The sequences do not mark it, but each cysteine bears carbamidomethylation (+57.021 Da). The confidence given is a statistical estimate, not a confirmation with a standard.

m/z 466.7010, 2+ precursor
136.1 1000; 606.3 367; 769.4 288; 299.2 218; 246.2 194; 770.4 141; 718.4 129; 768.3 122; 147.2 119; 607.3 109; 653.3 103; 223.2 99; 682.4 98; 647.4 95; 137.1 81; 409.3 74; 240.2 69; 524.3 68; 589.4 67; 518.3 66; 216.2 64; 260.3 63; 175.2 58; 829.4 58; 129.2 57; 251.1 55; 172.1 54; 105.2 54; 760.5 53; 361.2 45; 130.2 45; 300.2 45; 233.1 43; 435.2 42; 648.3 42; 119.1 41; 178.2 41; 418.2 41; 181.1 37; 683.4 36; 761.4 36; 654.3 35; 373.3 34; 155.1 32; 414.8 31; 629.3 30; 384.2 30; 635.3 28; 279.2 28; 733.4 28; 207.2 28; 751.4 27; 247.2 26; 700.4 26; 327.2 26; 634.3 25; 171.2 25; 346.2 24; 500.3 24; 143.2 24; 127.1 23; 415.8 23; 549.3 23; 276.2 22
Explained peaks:
mz,ion
175.2,y1
246.2,y2
361.2,y3
418.2,y4
549.3,y5
606.3,y6
769.4,y7
327.2,b2
384.2,b3
751.4,y7-H2O
299.2,a2
607.3,y6 M+1
770.4,y7 M+1
Rank 1: YYGMGDAR
Certainty: 99%
Formula: C40H57N11O13S; Theoretical neutral mass: 931.3858 Da; Cleavages seen: 7 of 7; Taxon: Nitrosopumilus maritimus; Measured neutral mass: 931.387 Da; Order not fixed by the main ion series: none

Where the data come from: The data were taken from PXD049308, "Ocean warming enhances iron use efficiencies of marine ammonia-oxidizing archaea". The sample was obtained from Nitrosopumilus maritimus SCM1. Recorded for this sample: strain: SCM1; material: whole cells; medium: trace metal clean medium with 1 mM ammonia. Proteins were cut into peptides with trypsin. Acquired on Orbitrap Fusion. Fragment m/z values are accurate only to about 0.5.